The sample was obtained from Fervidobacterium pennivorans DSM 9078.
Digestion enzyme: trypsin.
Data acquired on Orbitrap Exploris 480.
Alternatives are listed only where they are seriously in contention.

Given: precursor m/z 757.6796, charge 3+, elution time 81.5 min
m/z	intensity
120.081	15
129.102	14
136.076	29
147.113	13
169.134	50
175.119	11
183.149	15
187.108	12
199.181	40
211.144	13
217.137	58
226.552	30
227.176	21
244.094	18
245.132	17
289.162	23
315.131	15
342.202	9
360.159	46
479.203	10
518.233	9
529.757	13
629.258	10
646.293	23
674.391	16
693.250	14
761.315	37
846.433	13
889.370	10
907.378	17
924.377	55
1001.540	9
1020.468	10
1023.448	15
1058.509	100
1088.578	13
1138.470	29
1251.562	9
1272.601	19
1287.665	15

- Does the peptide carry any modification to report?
  Yes. To be listed: oxidation on M5.

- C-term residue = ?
  Arginine (R).

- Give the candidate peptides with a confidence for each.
  EFEGM[+15.9949]TPVLIDVYDQNDNR, confident

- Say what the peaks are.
  120.081 = imm(F), 136.076 = imm(Y), 175.119 = y1, 289.162 = y2, 315.131 = y5-NH3^2, 342.202 = int(LID), 518.233 = y4, 629.258 = y5-NH3, 646.293 = y5, 693.250 = b6-H2O, 761.315 = y6, 889.370 = b8-H2O, 907.378 = b8, 924.377 = y7, 1020.468 = b9, 1023.448 = y8, 1138.470 = y9, 1251.562 = y10

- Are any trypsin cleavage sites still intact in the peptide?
  No.

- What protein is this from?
  Uncharacterized protein (Ferpe_1343, H9UD27), residues 479 to 497.

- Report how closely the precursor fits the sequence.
  Error in ppm: +0.4 (calculated m/z 757.6793).